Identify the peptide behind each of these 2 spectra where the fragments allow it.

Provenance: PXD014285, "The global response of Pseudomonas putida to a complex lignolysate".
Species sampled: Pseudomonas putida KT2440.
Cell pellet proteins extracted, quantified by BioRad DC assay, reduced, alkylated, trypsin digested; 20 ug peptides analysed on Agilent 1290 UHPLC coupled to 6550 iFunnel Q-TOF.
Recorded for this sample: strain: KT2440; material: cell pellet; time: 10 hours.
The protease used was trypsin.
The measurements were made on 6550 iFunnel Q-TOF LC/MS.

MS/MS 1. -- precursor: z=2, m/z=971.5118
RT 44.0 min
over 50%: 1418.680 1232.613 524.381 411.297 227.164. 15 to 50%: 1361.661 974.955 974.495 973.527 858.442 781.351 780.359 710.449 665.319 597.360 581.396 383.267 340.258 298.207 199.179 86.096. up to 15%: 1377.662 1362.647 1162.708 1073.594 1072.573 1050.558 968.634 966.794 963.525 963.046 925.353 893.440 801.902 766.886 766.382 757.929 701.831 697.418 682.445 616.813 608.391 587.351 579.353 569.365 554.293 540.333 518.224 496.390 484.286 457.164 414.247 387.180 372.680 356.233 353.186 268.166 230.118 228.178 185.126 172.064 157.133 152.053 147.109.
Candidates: {"LLLAIGEPELIDTSTNSR": "45%", "LLLAIGEPELLDTSTNSR": "45%"}
Fragment matches under the best match: 86.096 [imm. L/I] | 199.179 [a2] | 340.258 [b3] | 411.297 [b4] | 524.381 [b5] | 581.396 [b6] | 616.813 [y11^2] | 665.319 [y6] | 682.445 [a7] | 710.449 [b7] | 766.382 [y14^2] | 766.886 [y14^2 M+1] | 780.359 [y7] | 801.902 [y15^2] | 858.442 [y16^2] | 893.440 [y8] | 1162.708 [b11] | 1232.613 [y11] | 1361.661 [y12] | 1418.680 [y13]

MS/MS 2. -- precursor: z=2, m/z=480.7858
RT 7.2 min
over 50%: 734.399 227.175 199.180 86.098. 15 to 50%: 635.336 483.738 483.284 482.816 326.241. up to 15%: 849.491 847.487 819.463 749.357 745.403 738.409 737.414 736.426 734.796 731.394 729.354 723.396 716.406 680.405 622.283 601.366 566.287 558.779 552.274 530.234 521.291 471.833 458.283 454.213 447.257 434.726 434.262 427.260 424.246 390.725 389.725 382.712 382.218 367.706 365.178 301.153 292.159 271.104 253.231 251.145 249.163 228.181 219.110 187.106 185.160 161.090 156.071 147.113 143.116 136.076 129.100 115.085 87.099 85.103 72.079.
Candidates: {"LLVNSSLSK": "99%"}
Error: -8.4 ppm
Cleavages seen: 6 of 8
Species: Pseudomonas putida
Fragment matches: 72.079 [imm. V] | 86.098 [imm. L/I] | 147.113 [y1] | 199.180 [a2] | 227.175 [b2] | 326.241 [b3] | 367.706 [y7^2] | 424.246 [y8^2] | 434.262 [y4] | 521.291 [y5] | 635.336 [y6] | 734.399 [y7] | 847.487 [y8]